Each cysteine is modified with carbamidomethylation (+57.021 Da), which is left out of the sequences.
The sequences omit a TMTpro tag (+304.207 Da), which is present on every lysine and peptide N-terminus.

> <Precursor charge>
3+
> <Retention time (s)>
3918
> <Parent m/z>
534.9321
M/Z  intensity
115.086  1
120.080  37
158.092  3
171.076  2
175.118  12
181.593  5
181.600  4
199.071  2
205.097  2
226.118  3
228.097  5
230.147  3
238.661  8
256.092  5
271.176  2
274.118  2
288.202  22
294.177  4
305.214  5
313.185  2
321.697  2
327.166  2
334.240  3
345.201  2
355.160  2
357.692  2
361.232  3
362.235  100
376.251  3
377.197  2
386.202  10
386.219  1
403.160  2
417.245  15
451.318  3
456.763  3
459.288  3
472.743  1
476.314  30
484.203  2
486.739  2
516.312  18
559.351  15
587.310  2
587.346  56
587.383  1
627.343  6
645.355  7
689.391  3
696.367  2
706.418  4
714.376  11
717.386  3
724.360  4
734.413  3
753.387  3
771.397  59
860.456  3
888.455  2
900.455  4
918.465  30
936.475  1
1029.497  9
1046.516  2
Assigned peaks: 175.118 [y1]; 288.202 [y2]; 417.245 [y3]; 516.312 [y4]; 645.355 [y5]; 362.235 [b1]; 459.288 [b2]; 587.346 [b3]; 734.413 [b4]; 158.092 [y1-NH3]; 271.176 [y2-NH3]; 627.343 [y5-H2O]; 714.376 [y6-H3PO4]; 357.692 [y6-H3PO4 2+]; 771.397 [y7-H3PO4]; 386.202 [y7-H3PO4 2+]; 918.465 [y8-H3PO4]; 1046.516 [y9-H3PO4]; 717.386 [b4-NH3]; 860.456 [b6-H3PO4]; 334.240 [a1]; 559.351 [a3]; 706.418 [a4]; 205.097 [internal FG]; 226.118 [internal PQ]; 120.080 [imm F]; 305.214 [cleaved tag]
Candidates: {"GPQFGS(ph)EVELR": "confident"}
Modifications: phosphorylation on S6; Formula: C61[13C]7H109N16[15N]2O24P; Calculated monoisotopic mass: 1601.7775 Da; Error: -1.9 ppm; Matched intensity: 77%; Backbone bonds with an ion: 9 of 10; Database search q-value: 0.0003; Species: Mus musculus; Measured neutral mass: 1601.774 Da

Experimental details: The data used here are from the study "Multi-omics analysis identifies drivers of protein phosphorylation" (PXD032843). In terms of species, the sample is from Mus musculus. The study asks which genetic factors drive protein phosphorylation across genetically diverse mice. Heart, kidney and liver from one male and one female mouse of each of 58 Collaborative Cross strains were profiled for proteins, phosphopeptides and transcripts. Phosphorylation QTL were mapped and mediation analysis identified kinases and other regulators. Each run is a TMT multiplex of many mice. The sample: strain: Collaborative Cross strains (mixed in multiplex); material: heart; treatment: fasted 6 hours; extract: Fe-NTA phosphopeptide enrichment; multiplexed samples: male and female mice of 58 Collaborative Cross strains plus pooled reference. Protease used: trypsin. Method used for fragmentation: HCD.